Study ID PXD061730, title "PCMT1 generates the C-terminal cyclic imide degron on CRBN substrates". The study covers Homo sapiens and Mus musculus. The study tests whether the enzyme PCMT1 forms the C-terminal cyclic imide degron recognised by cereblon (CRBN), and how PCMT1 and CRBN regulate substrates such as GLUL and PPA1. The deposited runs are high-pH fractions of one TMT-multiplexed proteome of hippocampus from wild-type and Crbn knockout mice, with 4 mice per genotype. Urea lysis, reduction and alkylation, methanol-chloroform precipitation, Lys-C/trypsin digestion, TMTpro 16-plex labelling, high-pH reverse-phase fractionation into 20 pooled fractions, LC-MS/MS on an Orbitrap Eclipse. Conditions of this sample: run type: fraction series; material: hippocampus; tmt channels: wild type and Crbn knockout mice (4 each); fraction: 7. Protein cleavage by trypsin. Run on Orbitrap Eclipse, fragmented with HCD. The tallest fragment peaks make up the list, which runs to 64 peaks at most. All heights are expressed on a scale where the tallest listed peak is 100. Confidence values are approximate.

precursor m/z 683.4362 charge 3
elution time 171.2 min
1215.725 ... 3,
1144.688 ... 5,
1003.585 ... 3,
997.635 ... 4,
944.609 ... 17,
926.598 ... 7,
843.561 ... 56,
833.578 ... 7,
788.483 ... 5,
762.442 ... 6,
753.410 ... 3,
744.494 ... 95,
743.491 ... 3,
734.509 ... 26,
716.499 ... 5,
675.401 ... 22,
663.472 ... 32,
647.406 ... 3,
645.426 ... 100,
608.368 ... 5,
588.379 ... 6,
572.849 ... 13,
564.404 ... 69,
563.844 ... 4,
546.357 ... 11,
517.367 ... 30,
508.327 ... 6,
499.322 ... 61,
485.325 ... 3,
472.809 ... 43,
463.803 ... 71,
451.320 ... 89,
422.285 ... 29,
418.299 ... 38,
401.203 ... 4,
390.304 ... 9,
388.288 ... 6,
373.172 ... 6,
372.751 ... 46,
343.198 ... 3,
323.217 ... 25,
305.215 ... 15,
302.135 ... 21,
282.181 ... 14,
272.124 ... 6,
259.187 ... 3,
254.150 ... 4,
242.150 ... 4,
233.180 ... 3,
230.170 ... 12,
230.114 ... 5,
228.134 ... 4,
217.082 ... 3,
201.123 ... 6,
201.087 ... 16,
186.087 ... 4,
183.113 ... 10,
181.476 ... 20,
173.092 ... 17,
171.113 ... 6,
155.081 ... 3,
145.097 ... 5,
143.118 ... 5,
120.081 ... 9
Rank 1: [+304.2071]-IVQVVTAEAVAVLK[+304.2071] (99%)
Modified residues: a TMTpro tag on the N-terminus and a TMTpro tag on K14
Calculated mass: 2047.2902 Da
Precursor error: -1.7 ppm
Explained intensity: 62%
Cleavages seen: 12 of 13
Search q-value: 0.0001
Order taken from the database: A7-E8
Annotated peaks:
ion	m/z
int(AV-CO)	143.118
int(TA-CO)	145.097
int(TA-H2O)	155.081
int(AV)	171.113
int(TA)	173.092
int(VT-H2O)	183.113
int(AE)	201.087
int(VT)	201.123
int(VQ)	228.134
int(AVA)	242.150
int(AEA)	272.124
int(TAE)	302.135
tag ion	305.215
int(TAEA)	373.172
a1	390.304
int(VTAE)	401.203
b1	418.299
y1	451.320
y7-H2O^2+	508.327
b2	517.367
y2	564.404
b3	645.426
y3	663.472
y4-H2O	716.499
y4	734.509
b4	744.494
y5	833.578
b5	843.561
b6-H2O	926.598
b6	944.609
b7-H2O	997.635
b8	1144.688
b9	1215.725